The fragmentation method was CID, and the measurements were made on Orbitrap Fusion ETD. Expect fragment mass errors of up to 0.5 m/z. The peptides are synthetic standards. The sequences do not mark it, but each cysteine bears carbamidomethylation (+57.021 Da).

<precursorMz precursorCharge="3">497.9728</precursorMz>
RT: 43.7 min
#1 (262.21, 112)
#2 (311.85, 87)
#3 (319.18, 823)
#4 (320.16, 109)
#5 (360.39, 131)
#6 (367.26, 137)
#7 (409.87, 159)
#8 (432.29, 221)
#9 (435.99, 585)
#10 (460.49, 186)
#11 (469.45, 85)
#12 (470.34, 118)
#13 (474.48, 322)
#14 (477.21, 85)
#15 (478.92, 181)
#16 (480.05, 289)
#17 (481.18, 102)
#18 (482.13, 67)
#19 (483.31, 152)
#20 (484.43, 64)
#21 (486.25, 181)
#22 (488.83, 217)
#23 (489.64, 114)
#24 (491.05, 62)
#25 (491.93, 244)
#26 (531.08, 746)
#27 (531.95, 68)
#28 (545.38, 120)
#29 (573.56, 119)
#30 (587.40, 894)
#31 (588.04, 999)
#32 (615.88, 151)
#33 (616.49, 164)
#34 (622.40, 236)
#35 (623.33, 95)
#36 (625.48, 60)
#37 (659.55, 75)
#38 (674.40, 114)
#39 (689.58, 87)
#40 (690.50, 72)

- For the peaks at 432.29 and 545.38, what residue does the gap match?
  Taking the difference yields 113.09, in agreement with leucine or isoleucine (L/I), residue mass 113.08.

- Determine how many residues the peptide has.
  Residues: 14.

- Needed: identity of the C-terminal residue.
  Arginine, written R.

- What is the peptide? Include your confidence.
  LRPAALPVELLGSR
Confidence: secure, 99%

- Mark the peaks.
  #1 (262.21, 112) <y2>
#2 (311.85, 87) <b6 2+>
#3 (319.18, 823) <y3>
#4 (320.16, 109) <?>
#5 (360.39, 131) <b7 2+>
#6 (367.26, 137) <b3>
#7 (409.87, 159) <b8 2+>
#8 (432.29, 221) <y4>
#9 (435.99, 585) <y8 2+>
#10 (460.49, 186) <?>
#11 (469.45, 85) <?>
#12 (470.34, 118) <?>
#13 (474.48, 322) <b9 2+>
#14 (477.21, 85) <?>
#15 (478.92, 181) <?>
#16 (480.05, 289) <?>
#17 (481.18, 102) <?>
#18 (482.13, 67) <?>
#19 (483.31, 152) <?>
#20 (484.43, 64) <?>
#21 (486.25, 181) <?>
#22 (488.83, 217) <?>
#23 (489.64, 114) <?>
#24 (491.05, 62) <?>
#25 (491.93, 244) <?>
#26 (531.08, 746) <b10 2+>
#27 (531.95, 68) <?>
#28 (545.38, 120) <y5>
#29 (573.56, 119) <?>
#30 (587.40, 894) <b11 2+>
#31 (588.04, 999) <?>
#32 (615.88, 151) <b12 2+>
#33 (616.49, 164) <?>
#34 (622.40, 236) <b6>
#35 (623.33, 95) <b6 isotope>
#36 (625.48, 60) <?>
#37 (659.55, 75) <b13 2+>
#38 (674.40, 114) <y6>
#39 (689.58, 87) <?>
#40 (690.50, 72) <?>

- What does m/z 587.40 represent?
  Assignment for m/z 587.40: b11 2+, i.e. the first 11 residues (LRPAALPVELL), charge 2+.